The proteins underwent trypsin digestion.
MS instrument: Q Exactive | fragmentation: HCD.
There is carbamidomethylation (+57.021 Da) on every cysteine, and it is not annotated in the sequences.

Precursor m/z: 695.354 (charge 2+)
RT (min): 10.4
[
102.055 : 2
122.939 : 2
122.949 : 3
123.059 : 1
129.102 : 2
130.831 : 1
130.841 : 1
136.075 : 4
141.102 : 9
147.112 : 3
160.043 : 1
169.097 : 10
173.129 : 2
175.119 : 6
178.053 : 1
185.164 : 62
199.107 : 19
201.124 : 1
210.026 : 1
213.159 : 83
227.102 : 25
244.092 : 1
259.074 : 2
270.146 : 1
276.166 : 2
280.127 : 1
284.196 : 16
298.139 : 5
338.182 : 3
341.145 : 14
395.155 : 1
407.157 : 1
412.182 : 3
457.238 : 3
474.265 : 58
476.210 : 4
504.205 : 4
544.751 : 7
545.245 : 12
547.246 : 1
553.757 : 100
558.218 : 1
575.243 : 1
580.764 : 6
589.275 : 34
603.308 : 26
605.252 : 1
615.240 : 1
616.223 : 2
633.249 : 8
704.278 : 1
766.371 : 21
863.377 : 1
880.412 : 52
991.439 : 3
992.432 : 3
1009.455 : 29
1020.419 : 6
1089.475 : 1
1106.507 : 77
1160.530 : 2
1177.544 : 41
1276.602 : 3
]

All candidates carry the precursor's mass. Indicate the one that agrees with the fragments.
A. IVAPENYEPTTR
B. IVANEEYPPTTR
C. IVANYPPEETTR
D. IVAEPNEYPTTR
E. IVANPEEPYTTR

A, IVAPENYEPTTR. Per candidate, the matched b and y ions number 14 for A, 10 for B, 9 for C, 12 for D and 10 for E.

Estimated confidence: 0.99
Annotation: 175.119 -> y1+ | 276.166 -> y2+ | 474.265 -> y4+ | 603.308 -> y5+ | 766.371 -> y6+ | 880.412 -> y7+ | 1009.455 -> y8+ | 1106.507 -> y9+ | 553.757 -> y9++ | 1177.544 -> y10+ | 589.275 -> y10++ | 1276.602 -> y11+ | 213.159 -> b2+ | 284.196 -> b3+ | 457.238 -> y4-NH3+ | 991.439 -> y8-H2O+ | 992.432 -> y8-NH3+ | 1089.475 -> y9-NH3+ | 544.751 -> y9-H2O++ | 545.245 -> y9-NH3++ | 580.764 -> y10-NH3++ | 185.164 -> a2+ | 141.102 -> int. AP-CO | 169.097 -> int. AP | 199.107 -> int. PT | 227.102 -> int. PE | 244.092 -> int. EN | 280.127 -> int. APE-H2O | 298.139 -> int. APE | 341.145 -> int. PEN | 407.157 -> int. ENY | 412.182 -> int. APEN | 504.205 -> int. PENY | 633.249 -> int. PENYE | 102.055 -> Imm-E | 136.075 -> Imm-Y